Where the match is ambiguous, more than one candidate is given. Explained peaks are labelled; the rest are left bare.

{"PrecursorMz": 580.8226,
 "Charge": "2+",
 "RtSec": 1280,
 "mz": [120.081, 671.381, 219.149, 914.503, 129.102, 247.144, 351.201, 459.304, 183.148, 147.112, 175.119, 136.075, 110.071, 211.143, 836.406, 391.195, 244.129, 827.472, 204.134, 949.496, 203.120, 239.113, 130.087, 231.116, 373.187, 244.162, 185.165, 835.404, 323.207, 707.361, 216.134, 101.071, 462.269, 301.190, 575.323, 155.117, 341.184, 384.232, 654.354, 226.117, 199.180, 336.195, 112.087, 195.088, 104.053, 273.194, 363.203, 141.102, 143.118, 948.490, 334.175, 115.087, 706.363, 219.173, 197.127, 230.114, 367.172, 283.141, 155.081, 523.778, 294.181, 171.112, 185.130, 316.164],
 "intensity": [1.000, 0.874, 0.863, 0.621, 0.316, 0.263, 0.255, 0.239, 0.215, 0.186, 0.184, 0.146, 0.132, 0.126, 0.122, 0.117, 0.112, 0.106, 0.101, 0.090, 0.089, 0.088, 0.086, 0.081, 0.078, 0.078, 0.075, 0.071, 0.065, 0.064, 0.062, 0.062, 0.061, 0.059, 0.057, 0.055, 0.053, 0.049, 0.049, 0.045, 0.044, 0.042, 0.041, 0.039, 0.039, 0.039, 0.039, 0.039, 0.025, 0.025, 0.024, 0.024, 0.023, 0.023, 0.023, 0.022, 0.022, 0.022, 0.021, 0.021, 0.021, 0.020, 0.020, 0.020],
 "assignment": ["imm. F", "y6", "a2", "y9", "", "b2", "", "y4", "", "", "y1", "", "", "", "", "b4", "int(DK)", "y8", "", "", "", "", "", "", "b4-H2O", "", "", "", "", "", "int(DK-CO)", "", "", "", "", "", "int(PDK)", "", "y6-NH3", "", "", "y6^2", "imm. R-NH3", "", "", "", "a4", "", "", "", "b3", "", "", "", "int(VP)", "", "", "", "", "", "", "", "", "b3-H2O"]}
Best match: FVSGVPDKVGR
Assignment confidence: 99%
Modifications: none | Calculated monoisotopic mass: 1159.6350 Da | Error: -3.7 ppm | Bond coverage: 6 of 10 | Neutral mass: 1159.631 Da | Order not shown by the fragments: F1-V2, P6-D7, K8-G10

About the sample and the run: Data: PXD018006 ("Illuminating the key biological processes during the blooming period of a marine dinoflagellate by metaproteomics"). In terms of species, the sample is from Prorocentrum donghaiense. Recorded for this sample: material: cells (field phytoplankton); setting: coastal sea, dinoflagellate bloom area; extract: tryptic peptides, high-pH reversed-phase fraction. Protease: trypsin. The measurements used Q Exactive HF as the mass spectrometer and HCD for fragmentation.